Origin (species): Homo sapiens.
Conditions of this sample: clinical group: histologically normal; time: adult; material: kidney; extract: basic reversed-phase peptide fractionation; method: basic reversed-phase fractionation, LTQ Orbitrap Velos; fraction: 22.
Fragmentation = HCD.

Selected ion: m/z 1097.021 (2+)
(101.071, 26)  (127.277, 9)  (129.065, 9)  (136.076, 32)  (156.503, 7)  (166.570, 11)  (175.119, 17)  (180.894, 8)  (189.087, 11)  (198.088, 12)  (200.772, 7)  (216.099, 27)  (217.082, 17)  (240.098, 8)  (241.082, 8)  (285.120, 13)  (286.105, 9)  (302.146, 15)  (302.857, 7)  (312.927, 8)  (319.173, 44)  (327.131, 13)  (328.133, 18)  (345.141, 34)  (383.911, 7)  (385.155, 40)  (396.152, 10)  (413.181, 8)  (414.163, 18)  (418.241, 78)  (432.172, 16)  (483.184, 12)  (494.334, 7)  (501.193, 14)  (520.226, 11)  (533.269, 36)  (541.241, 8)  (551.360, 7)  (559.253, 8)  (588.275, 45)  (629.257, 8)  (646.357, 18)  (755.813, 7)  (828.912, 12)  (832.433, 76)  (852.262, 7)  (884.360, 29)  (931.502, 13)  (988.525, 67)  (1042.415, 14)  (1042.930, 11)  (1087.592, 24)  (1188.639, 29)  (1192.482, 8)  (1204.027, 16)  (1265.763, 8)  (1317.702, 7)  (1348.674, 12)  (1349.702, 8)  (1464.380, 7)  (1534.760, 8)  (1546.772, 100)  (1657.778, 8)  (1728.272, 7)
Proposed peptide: SEQSSQPTC(cam)TVGVWIDVGSR
ID confidence: 0.99
Other contenders: none
Elemental formula: C91H145N27O34S
Monoisotopic mass: 2192.0168 Da
Share of listed intensity explained: 62%
Backbone bonds with an ion: 15 of 19
Protein match: Cytochrome b-c1 complex subunit 1, mitochondrial (UQCRC1, P31930)
Residues the ladder does not order: S1-E2, S5-Q6, P7-T8, G18-S19
Assigned peaks:
- immonium Q, 101.071
- y1, 175.119
- a2, 189.087
- int QS-H2O, 198.088
- int QS, 216.099
- b2, 217.082
- y3-NH3, 302.146
- y3, 319.173
- b3-H2O, 327.131
- b3, 345.141
- b4-H2O, 414.163
- y4, 418.241
- b4, 432.172
- b5-H2O, 501.193
- y5, 533.269
- int PTC(cam)TV, 559.253
- b6-H2O, 629.257
- y6, 646.357
- y15-H2O 2+, 828.912
- y7, 832.433
- y8, 931.502
- y9, 988.525
- y10, 1087.592
- y11, 1188.639
- y12, 1348.674
- y14, 1546.772